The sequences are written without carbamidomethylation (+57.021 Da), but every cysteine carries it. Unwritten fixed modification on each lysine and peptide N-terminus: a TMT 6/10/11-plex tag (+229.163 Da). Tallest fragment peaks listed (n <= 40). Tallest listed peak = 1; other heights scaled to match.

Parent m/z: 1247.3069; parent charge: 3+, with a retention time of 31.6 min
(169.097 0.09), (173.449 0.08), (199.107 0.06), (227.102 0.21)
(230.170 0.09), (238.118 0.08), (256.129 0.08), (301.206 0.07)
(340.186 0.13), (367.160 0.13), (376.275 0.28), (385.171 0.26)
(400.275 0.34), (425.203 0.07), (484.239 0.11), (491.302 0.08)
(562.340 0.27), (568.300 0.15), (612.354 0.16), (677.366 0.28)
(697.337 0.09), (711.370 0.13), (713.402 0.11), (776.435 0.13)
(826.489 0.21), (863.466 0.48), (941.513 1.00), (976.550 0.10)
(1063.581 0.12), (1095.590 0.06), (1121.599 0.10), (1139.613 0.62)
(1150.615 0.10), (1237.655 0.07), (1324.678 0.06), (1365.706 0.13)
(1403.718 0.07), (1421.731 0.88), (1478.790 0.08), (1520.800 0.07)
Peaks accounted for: y1 at 376.28 | y2 at 491.30 | y3 at 562.34 | y4 at 677.37 | y5 at 776.44 | y6 at 863.47 | y7 at 976.55 | y8 at 1063.58 | y9 at 1150.62 | y10 at 1237.66 | y11 at 1324.68 | y12 at 1421.73 | y12++ at 711.37 | y13 at 1520.80 | b1 at 301.21 | b2 at 400.28 | b4 at 612.35 | b5 at 713.40 | b6 at 826.49 | b7 at 941.51 | b9 at 1139.61 | b11 at 1365.71 | b12 at 1478.79 | y12-H2O at 1403.72 | b9-H2O at 1121.60 | PA internal at 169.10 | PT internal at 199.11 | PE internal at 227.10 | PAS-H2O internal at 238.12 | PAS internal at 256.13 | PEI internal at 340.19 | EPAS internal at 385.17 | PTPE internal at 425.20 | PASEV internal at 484.24 | PEILD internal at 568.30 | PEILDE internal at 697.34 | whole tag at 230.17
Ranked matches:
* AVPDTLDPTPEILDEPASEVPSSSSISVDADK - 99%
Elemental formula: C156[13C]8H265N35[15N]2O61 | Calculated monoisotopic mass: 3738.8981 Da | Share of listed intensity explained: 96% | Bond coverage: 22 of 31 | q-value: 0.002 | Source protein: Small ribosomal subunit protein uS10c (RPS10, Q9LK61) | Taxon: Arabidopsis thaliana | Precursor neutral mass: 3738.899 Da | Termini: one end was not made by the enzyme | Residues whose order the peaks leave open: P3-D4, P8-T9, P10-E11, L13-E19

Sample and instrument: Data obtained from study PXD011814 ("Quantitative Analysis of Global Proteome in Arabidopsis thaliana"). Material from Arabidopsis thaliana was analysed. Experimental condition: material: seedling. Enzyme: trypsin. Instrument: Q Exactive, HCD.